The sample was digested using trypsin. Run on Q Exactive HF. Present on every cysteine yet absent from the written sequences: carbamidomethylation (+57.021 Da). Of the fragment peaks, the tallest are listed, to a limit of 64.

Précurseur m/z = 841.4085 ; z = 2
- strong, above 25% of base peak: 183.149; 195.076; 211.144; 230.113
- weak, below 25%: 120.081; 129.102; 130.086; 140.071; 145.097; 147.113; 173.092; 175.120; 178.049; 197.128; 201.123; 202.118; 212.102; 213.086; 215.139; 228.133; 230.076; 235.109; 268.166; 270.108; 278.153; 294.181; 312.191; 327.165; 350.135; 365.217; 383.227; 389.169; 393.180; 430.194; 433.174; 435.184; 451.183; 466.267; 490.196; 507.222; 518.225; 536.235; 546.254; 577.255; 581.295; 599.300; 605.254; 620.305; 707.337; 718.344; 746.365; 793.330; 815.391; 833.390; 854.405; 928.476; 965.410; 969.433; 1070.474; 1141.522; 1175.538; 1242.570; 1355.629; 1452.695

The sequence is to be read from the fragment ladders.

Precursor m/z 841.4085 at 2+ works out to 1680.802 Da neutral mass.

The y-ion series, read from the C-terminus, with a start of 19.018 (water plus a proton):
y1 147.113: +128.095 = K
y2 278.153: +131.040 = M
y3 393.180: +115.027 = D
y4 507.222: +114.042 = N
y5 620.305: +113.083 = L/I
y6 707.337: +87.032 = S
y7 854.405: +147.068 = F
y8 969.433: +115.028 = D
y9 1070.474: +101.041 = T
y10 1141.522: +71.048 = A
y11 1242.570: +101.048 = T
y13 1452.695: +210.125 = a mass that would fit L/I + P
Gap from the last y ion to MH+: 229.11 = a mass that would fit Q + T

b ladder (N-terminus first), start = proton (1.007):
b2 230.113: +229.106 = a mass that would fit Q + T
b3 327.165: +97.052 = P

Across the two ladders, b 327.165 to the complement of y 1242.570: 113.08 = L/I

Sequence with mass gaps: <gap 229.106>PLTATDFSLNDMK. L = Leu or Ile.

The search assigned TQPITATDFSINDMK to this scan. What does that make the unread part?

229.106 Da is TQ, whose residues add up to 229.106.
The whole peptide comes to 1680.803 Da, against 1680.802 measured.

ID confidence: near certain
Fragment ions:
183.149 → int. PI-28
230.113 → b_2
211.144 → int. PI
507.222 → y_4
1242.570 → y_11
312.191 → int. PIT
278.153 → y_2
707.337 → y_6
854.405 → y_7
1070.474 → y_9
294.181 → int. PIT-18
1141.522 → y_10
1452.695 → y_13
620.305 → y_5
147.113 → y_1
969.433 → y_8
129.102 → y_1-18
120.081 → imm(F)
599.300 → int. PITATD
393.180 → y_3
173.092 → int. TA
212.102 → b_2-18
228.133 → int. IN
130.086 → y_1-17
383.227 → int. PITA
490.196 → y_4-17
215.139 → int. IT
230.076 → int. ND
202.118 → a_2
145.097 → int. TA-28
327.165 → b_3
430.194 → int. SIND
718.344 → y_13-17^2
451.183 → int. TDFS
213.086 → b_2-17
350.135 → int. DFS
201.123 → int. SI
435.184 → int. ATDF
197.128 → int. IT-18
235.109 → int. FS